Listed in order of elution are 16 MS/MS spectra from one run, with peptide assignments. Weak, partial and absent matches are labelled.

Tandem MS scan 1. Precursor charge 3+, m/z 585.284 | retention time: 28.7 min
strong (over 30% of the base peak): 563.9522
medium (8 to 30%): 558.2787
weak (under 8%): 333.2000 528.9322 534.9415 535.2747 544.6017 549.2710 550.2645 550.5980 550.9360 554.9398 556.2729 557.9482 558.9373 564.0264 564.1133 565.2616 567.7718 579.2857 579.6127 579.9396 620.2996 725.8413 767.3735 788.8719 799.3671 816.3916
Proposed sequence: RM[Oxidation]FGGPGTASRPSSSRS
How sure: highly likely, 90%
Calculated monoisotopic mass: 1752.8326 Da; Intensity explained: 71%; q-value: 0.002
Ion assignments:
y6	620.30
y15^2	725.84
y16^2	799.37
b5	565.26
b11^2	567.77
y16-CH4SO^2	767.37
b16-NH3^2	816.39
precursor-CH4SO^3	563.95
precursor-H2O^3	579.29
precursor-NH3^3	579.61

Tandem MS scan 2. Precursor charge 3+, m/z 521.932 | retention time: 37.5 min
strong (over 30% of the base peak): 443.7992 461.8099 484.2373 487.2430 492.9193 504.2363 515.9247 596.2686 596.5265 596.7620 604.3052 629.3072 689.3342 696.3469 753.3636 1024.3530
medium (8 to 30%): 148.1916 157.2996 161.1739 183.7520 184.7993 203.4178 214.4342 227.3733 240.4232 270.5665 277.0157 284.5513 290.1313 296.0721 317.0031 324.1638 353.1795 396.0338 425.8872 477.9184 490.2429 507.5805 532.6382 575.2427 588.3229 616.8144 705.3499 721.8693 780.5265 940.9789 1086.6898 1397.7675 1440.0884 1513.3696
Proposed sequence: RRMFGGPGTASRPSS
How sure: highly likely, 90%
Calculated monoisotopic mass: 1562.7736 Da; Intensity explained: 15%; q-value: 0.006
Ion assignments:
y3	290.13
y6	604.31
y11^2	487.24
b6	705.35
b6^2	353.18
b12-NH3^2	629.31
precursor-H2O^3	515.92

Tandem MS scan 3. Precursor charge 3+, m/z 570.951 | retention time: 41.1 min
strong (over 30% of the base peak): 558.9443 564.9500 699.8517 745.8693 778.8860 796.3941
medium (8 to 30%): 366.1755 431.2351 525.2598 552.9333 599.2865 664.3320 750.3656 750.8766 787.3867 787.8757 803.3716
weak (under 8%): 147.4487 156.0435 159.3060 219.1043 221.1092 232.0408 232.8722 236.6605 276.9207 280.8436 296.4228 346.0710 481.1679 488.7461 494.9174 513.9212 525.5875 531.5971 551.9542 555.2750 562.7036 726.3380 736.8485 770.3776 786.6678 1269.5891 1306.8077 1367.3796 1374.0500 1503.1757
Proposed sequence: GPGTASRPSSSRSYVTT
How sure: highly likely, 90%
Calculated monoisotopic mass: 1709.8333 Da; Intensity explained: 45%; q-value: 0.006
Ion assignments:
y12^2	664.33
y13^2	699.85
y15^2	778.89
b15^2	745.87
b16^2	796.39
y15-NH3^2	770.38
b5-H2O	366.18
b16-H2O^2	787.39
b16-NH3^2	787.88
precursor-H2O^3	564.95

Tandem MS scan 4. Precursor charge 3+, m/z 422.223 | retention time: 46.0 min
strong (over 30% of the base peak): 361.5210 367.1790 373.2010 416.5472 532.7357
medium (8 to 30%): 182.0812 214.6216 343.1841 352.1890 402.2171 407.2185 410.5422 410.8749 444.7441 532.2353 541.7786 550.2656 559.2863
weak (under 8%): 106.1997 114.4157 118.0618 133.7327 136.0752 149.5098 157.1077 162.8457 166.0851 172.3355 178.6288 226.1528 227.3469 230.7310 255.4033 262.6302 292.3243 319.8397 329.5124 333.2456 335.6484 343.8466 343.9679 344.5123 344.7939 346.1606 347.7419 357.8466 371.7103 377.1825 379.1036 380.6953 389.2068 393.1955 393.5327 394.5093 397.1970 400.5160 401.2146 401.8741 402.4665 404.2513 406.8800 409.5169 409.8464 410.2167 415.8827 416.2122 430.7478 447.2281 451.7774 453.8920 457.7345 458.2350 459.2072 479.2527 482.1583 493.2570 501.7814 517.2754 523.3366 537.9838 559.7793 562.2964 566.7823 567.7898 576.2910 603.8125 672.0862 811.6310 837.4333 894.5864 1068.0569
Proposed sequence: RRDFQGKPNF
How sure: almost certain, 99%
Calculated monoisotopic mass: 1263.6473 Da; Intensity explained: 20%; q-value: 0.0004
Ion assignments:
y1	166.09
y3	377.18
y5	562.30
y7	837.43
b2^2	157.11
b3^2	214.62
b5^2	352.19
b6^2	380.70
b7^2	444.74
b5-H2O^2	343.18
b9-NH3^2	541.78
precursor-H2O^3	416.21
precursor-NH3^3	416.55

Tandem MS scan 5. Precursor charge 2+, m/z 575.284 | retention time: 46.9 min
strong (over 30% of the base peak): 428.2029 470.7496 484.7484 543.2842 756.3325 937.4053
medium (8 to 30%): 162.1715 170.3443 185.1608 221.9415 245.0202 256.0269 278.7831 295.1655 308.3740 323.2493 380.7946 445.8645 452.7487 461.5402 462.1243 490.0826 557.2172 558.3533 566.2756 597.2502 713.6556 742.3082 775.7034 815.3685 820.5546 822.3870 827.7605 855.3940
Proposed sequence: IVDKHM[Oxidation]DLY
How sure: almost certain, 98%
Calculated monoisotopic mass: 1148.5536 Da; Intensity explained: 48%; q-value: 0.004
Ion assignments:
y2	295.17
y4	557.22
y6	822.39
y7	937.41
b7	855.39
b7^2	428.20
b8^2	484.75
precursor-CH4SO^2	543.28
precursor-H2O^2	566.28

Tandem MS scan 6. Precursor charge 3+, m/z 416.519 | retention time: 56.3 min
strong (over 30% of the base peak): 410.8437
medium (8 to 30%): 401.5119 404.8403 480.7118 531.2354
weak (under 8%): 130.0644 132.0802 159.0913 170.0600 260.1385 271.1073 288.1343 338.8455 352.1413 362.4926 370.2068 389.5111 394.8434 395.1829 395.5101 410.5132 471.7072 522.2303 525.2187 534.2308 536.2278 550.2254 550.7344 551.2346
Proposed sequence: WTEKMM[Oxidation]DKY
How sure: about even, 50%
Competing matches: WTEKM[Oxidation]MDKY [less likely, 35%]
Same sequence; the site is what is uncertain.
Ion assignments (first sequence):
y5^2	352.14
y7^2	480.71
y8^2	531.24
b2	288.13
y7-H2O^2	471.71
y8-H2O^2	522.23
b8-NH3^2	525.22
a2	260.14
precursor-H2O^3	410.51
precursor-NH3^3	410.84
immonium W	159.09

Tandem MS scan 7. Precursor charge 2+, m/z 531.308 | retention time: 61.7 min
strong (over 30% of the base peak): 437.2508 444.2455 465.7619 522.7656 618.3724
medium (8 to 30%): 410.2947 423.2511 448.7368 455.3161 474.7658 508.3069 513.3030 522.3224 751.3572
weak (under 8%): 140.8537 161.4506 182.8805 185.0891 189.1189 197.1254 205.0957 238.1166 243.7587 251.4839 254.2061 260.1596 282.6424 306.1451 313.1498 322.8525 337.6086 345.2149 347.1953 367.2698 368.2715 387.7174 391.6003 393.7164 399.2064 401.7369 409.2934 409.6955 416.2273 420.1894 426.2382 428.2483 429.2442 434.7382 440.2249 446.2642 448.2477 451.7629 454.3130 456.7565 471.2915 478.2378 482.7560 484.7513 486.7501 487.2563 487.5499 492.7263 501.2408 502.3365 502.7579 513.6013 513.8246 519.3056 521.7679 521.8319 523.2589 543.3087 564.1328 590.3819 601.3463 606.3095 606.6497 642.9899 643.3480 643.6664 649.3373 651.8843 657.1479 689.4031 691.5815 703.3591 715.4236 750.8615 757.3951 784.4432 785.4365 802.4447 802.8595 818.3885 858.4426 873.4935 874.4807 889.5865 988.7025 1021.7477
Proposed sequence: KRYAVPSAGL
How sure: almost certain, 99%
Calculated monoisotopic mass: 1060.6029 Da; Intensity explained: 48%; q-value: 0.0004
Ion assignments:
y3	260.16
y4	347.20
y5	444.25
y6	543.31
b4	519.31
b5	618.37
b6	715.42
b7	802.44
b7^2	401.74
b8	873.49
b8^2	437.25
b9^2	465.76
y5-H2O	426.24
b5-NH3	601.35
b7-H2O	784.44
b7-NH3	785.44
b8-H2O^2	428.25
b9-H2O^2	456.76
a5	590.38
internal PSAG	313.15
Probably co-isolated: RSQSAINTW, charge 2, m/z 531.77; its peaks: y1 205.10, y2 306.15, y3 420.19, b6 643.35, b7 757.40, b8 858.44

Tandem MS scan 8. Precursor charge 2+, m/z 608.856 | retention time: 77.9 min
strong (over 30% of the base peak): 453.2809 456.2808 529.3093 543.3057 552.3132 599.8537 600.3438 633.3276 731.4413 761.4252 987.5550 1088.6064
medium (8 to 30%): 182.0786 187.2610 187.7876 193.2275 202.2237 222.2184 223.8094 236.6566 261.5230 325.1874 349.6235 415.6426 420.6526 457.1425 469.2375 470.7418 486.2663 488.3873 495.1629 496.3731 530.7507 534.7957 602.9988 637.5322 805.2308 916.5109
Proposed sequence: KTANAFKPNIL
How sure: almost certain, 99%
Calculated monoisotopic mass: 1215.6976 Da; Intensity explained: 60%; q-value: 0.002
Ion assignments:
y4	456.28
y6	731.44
y8	916.51
y9	987.56
y10	1088.61
b5	486.27
b6	633.33
b7	761.43
b10^2	543.31
b5-NH3	469.24
b10-NH3^2	534.80
precursor-H2O^2	599.85
precursor-NH3^2	600.34
internal PNI	325.19
internal KPNI	453.28

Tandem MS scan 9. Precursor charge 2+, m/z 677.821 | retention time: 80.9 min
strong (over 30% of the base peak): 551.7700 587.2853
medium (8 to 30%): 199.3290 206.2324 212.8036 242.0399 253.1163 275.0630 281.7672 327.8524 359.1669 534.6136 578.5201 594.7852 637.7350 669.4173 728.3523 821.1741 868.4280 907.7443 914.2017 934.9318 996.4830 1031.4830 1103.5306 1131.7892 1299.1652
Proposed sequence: RSDPGGGGLAYAAY
How sure: highly likely, 90%
Calculated monoisotopic mass: 1353.6313 Da; Intensity explained: 53%; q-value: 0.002
Ion assignments:
y2	253.12
y7	728.35
y11	996.48
b3	359.17
b10	868.43
b11	1031.48
b12^2	551.77
b13^2	587.29

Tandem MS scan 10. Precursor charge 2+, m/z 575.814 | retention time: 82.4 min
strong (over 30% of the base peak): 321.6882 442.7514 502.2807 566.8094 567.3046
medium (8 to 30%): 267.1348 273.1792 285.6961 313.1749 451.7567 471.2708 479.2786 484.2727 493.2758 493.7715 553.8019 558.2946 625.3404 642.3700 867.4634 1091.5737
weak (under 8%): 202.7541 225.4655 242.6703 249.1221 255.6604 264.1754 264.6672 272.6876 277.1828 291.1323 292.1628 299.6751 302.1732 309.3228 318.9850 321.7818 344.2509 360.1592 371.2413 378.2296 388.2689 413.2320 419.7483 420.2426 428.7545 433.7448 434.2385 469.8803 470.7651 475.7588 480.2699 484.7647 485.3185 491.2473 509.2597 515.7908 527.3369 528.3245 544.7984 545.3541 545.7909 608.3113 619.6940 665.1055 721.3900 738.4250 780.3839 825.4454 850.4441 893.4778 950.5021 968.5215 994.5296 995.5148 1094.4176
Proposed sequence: RTLRDIETF
How sure: almost certain, 99%
Calculated monoisotopic mass: 1149.6142 Da; Intensity explained: 57%; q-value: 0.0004
Ion assignments:
y2	267.13
y4	509.26
y6	780.38
y7	893.48
y8	994.53
b3	371.24
b4	527.34
b4^2	264.18
b5	642.37
b5^2	321.69
b6^2	378.23
b7^2	442.75
b8^2	493.28
y2-H2O	249.12
y4-H2O	491.25
b4-NH3^2	255.66
b5-NH3	625.34
b5-NH3^2	313.17
b6-NH3	738.43
b7-NH3	867.46
b7-H2O^2	433.74
b7-NH3^2	434.24
b8-NH3	968.52
b8-H2O^2	484.27
b8-NH3^2	484.76
precursor-H2O^2	566.81
precursor-NH3^2	567.30

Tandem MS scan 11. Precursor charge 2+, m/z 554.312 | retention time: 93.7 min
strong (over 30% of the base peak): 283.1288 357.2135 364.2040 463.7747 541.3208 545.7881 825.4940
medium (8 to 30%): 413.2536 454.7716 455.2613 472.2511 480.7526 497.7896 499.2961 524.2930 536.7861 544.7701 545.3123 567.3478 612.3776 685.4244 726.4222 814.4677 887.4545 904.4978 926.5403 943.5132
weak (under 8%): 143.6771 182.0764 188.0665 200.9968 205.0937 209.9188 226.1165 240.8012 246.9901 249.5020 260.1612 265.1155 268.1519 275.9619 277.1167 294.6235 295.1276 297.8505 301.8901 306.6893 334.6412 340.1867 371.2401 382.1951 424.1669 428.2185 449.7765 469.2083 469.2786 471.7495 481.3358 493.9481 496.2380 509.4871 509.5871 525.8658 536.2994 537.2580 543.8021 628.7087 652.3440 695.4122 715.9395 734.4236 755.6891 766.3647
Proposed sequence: RTIQLNVTY
How sure: almost certain, 99%
Calculated monoisotopic mass: 1106.6084 Da; Intensity explained: 51%; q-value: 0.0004
Ion assignments:
y2	283.13
y3	382.20
y4	496.24
b3	371.24
b4	499.30
b5	612.38
b5^2	306.69
b6	726.42
b7	825.49
b7^2	413.25
b8	926.54
b8^2	463.77
y2-H2O	265.12
b8-H2O^2	454.77
b8-NH3^2	455.26
precursor-H2O^2	545.31
precursor-NH3^2	545.79
internal IQLN	469.28

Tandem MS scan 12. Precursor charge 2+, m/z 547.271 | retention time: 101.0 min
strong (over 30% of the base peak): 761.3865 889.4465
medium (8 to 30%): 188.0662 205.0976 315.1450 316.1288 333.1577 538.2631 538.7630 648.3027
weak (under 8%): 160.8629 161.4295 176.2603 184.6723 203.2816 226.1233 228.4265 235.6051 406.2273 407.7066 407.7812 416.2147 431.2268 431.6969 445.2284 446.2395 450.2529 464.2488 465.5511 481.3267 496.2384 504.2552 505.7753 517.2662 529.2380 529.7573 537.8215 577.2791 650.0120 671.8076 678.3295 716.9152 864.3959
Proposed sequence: KTGETMIQW
How sure: almost certain, 99%
Calculated monoisotopic mass: 1092.5274 Da; Intensity explained: 75%; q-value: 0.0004
Ion assignments:
y1	205.10
y2	333.16
y3	446.24
y4	577.28
y5	678.33
y7	864.40
b4	416.21
b5	517.27
b6	648.30
b7	761.39
b8	889.45
b8^2	445.23
y2-H2O	315.15
y2-NH3	316.13
precursor-H2O^2	538.26
precursor-NH3^2	538.76

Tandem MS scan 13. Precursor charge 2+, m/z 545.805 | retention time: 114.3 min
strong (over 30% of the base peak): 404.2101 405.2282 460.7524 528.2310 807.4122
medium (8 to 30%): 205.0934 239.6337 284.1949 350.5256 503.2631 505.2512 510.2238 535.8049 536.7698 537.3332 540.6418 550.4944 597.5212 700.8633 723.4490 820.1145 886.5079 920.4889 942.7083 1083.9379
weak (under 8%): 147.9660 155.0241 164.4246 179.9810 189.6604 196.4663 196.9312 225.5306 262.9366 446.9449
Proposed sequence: AVLPSRVYW
How sure: almost certain, 99%
Calculated monoisotopic mass: 1089.5971 Da; Intensity explained: 48%; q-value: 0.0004
Ion assignments:
y1	205.09
y6	807.41
y6^2	404.21
y7	920.49
y7^2	460.75
b3	284.19
b7	723.45
b8	886.51

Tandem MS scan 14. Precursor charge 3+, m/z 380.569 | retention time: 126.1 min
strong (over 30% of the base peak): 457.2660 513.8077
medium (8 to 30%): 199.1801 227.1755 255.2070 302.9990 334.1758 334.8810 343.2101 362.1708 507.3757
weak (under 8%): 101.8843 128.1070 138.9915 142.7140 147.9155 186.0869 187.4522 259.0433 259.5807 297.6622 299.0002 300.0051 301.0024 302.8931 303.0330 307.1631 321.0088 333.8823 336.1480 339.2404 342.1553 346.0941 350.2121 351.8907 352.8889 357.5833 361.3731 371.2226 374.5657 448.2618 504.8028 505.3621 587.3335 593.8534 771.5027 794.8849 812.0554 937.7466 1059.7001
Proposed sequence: LLIDHRFLL
How sure: highly likely, 95%
Calculated monoisotopic mass: 1138.6863 Da; Intensity explained: 53%; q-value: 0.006
Ion assignments:
y5^2	343.21
y7^2	457.27
y8^2	513.81
b2	227.18
b7^2	448.26
b8^2	504.80
a2	199.18
precursor-H2O^3	374.57

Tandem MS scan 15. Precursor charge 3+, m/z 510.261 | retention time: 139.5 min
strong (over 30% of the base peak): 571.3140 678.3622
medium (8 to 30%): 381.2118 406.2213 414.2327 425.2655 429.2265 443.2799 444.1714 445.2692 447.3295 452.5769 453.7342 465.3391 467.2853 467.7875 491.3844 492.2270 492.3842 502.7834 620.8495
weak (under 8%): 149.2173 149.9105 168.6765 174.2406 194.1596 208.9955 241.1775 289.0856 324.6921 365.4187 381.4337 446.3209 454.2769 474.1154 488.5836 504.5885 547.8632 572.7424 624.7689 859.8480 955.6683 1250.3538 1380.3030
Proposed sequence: [Acetyl]-MDVHDLFRRLGAG
How sure: highly likely, 90%
Calculated monoisotopic mass: 1527.7616 Da; Intensity explained: 49%; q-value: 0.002
Ion assignments:
y8^2	445.27
y9^2	502.78
y10^2	571.31
y10^3	381.21
y11^2	620.85
y11^3	414.23
y12^2	678.36
y12^3	452.58
b2	289.09
precursor-NH3^3	504.59

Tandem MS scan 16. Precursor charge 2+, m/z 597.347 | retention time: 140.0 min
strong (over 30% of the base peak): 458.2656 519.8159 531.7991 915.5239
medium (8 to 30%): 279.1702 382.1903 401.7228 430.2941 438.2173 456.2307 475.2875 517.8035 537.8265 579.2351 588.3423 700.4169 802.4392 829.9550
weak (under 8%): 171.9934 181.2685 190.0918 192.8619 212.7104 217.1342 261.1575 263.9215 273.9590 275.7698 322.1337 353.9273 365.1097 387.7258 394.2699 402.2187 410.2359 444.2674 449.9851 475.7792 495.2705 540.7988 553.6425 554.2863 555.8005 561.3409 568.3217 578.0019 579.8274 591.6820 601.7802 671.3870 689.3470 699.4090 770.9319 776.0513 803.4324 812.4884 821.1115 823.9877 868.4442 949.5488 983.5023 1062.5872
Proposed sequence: MIHLGHILFL
How sure: almost certain, 99%
Calculated monoisotopic mass: 1192.6791 Da; Intensity explained: 50%; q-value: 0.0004
Ion assignments:
y2	279.17
y6	699.41
y7	812.49
y8	949.55
y8^2	475.29
b3	382.19
b4	495.27
b6	689.35
b7	802.44
b7^2	401.72
b8	915.52
b8^2	458.27
b9	1062.59
b9^2	531.80
y2-H2O	261.16
a2	217.13
precursor-H2O^2	588.34

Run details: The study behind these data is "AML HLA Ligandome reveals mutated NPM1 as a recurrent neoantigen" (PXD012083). Sample source (organism): Homo sapiens. Experimental condition: material: peripheral blood mononuclear cells; clinical group: acute myeloid leukemia; extract: HLA-bound peptides (immunoprecipitation). Which protease was used? None; the peptides were measured undigested. Frag. method: CID.